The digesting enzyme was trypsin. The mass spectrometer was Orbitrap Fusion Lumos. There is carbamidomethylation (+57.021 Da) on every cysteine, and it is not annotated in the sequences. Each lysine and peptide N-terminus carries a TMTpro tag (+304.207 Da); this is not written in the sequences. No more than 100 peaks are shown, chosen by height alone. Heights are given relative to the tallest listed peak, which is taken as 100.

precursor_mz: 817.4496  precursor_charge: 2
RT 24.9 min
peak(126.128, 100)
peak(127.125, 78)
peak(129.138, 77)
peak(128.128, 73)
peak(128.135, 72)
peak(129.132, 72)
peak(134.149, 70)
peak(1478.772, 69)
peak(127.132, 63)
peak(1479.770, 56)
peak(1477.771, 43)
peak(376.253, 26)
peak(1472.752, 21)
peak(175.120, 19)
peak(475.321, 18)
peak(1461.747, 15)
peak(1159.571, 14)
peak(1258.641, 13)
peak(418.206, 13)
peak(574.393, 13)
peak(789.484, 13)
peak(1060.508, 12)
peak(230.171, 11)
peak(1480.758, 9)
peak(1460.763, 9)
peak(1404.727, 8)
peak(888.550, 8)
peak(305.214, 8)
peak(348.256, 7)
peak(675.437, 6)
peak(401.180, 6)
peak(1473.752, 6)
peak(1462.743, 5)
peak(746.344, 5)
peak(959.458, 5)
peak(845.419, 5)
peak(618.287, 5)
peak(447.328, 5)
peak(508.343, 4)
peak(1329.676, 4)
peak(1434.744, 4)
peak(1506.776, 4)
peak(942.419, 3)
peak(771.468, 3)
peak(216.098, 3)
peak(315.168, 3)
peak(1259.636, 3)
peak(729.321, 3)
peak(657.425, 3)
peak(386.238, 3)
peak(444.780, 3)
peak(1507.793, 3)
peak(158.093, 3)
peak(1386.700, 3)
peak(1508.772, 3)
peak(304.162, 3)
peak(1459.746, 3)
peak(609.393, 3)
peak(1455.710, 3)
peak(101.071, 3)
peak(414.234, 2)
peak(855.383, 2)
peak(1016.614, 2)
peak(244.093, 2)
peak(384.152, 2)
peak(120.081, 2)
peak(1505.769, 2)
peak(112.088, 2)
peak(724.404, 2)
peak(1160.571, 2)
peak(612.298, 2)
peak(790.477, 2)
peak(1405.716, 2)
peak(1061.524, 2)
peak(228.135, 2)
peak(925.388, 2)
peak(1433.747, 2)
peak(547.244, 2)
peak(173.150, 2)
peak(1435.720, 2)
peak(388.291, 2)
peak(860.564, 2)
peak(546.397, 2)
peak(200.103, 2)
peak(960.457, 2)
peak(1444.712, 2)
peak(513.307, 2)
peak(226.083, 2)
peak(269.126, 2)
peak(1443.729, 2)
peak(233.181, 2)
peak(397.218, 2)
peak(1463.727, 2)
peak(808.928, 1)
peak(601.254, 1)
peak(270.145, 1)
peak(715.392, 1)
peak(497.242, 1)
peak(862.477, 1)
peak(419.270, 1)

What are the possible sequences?
* AVVTNVQAENER - 99%

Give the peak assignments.
126.128 → reporter
127.125 → reporter
129.138 → reporter
128.128 → reporter
128.135 → reporter
129.132 → reporter
134.149 → reporter
127.132 → reporter
376.253 → b1+
175.120 → y1+
475.321 → b2+
1159.571 → y10+
1258.641 → y11+
418.206 → y3+
574.393 → b3+
789.484 → b5+
1060.508 → y9+
888.550 → b6+
305.214 → intact tag
348.256 → a1+
675.437 → b4+
401.180 → y3-NH3+
746.344 → y6+
959.458 → y8+
845.419 → y7+
618.287 → y5+
447.328 → a2+
771.468 → b5-H2O+
216.098 → int. TN
315.168 → int. VTN
1259.636 → y11+ isotope
729.321 → y6-NH3+
657.425 → b4-H2O+
158.093 → y1-NH3+
304.162 → y2+
101.071 → imm(Q)
414.234 → int. VVTN
1016.614 → b7+
244.093 → int. EN
112.088 → imm(R-NH3)
1160.571 → y10+ isotope
228.135 → int. VQ
547.244 → y4+
546.397 → a3+
200.103 → int. QA
960.457 → y8+ isotope
226.083 → int. EN-H2O
808.928 → prec-NH3++
601.254 → y5-NH3+

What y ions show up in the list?
y1, y2, y3, y4, y5, y6, y7, y8, y9, y10 and y11.

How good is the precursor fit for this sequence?
Theoretical m/z = 817.4451, thus error = +5.5 ppm.

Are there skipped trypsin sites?
Count: 0.

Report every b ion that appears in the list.
b1, b2, b3, b4, b5, b6 and b7.